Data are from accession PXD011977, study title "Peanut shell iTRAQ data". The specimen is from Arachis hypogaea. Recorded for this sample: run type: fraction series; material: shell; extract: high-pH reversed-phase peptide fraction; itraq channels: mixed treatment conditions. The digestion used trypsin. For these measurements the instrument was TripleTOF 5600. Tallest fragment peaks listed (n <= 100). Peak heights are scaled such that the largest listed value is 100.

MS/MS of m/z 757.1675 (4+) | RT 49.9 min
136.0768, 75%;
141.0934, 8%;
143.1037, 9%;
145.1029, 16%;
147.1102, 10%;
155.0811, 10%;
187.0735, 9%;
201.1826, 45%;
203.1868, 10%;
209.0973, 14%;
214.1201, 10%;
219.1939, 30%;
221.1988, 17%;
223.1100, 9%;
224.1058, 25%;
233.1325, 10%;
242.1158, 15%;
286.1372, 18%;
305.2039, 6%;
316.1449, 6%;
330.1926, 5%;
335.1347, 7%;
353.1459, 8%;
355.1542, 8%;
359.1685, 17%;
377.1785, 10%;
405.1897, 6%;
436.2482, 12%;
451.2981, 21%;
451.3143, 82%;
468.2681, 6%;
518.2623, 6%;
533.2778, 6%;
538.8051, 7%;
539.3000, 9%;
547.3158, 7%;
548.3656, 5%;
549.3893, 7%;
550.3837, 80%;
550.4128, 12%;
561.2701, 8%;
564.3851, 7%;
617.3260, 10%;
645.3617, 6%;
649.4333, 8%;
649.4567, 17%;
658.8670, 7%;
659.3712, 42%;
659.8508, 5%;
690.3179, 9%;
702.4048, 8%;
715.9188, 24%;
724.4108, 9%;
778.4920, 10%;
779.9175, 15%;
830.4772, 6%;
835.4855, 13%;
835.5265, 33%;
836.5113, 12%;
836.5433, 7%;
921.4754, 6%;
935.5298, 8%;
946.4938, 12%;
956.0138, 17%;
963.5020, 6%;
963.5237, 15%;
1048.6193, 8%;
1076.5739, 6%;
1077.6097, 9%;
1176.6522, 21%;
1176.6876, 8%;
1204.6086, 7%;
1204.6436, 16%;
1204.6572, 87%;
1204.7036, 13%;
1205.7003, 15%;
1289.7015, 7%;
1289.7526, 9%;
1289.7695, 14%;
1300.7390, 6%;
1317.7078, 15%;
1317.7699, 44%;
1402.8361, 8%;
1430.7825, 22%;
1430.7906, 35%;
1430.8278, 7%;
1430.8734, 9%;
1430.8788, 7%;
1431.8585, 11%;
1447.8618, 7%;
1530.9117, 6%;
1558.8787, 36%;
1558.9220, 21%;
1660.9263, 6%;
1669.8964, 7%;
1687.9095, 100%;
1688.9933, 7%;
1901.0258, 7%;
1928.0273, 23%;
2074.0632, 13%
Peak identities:
* 451.31 = y1
* 550.38 = y2
* 649.46 = y3
* 778.49 = y4
* 835.53 = y5
* 436.25 = b1
* 963.52 = b5
* 538.81 = b6++
* 1204.66 = b7
* 1317.77 = b8
* 659.37 = b8++
* 1430.83 = b9
* 715.92 = b9++
* 1558.88 = b10
* 1687.91 = b11
* 946.49 = b5-NH3
* 1300.74 = b8-NH3
* 1669.90 = b11-H2O
* 956.01 = b14-H2O++
* 2074.06 = b15-H2O
* 935.53 = a5
* 1289.75 = a8
* 1402.84 = a9
* 155.08 = int. PG
* 286.14 = int. VGE
* 136.08 = immonium Y
Plausible peptides: {"[iTRAQ8plex]-MLREELQLLQEPGSYVGEVVK[iTRAQ8plex]": 0.99}
Neutral mass: 3024.641 Da; Residues the ladder does not order: L2-E5, P12-V16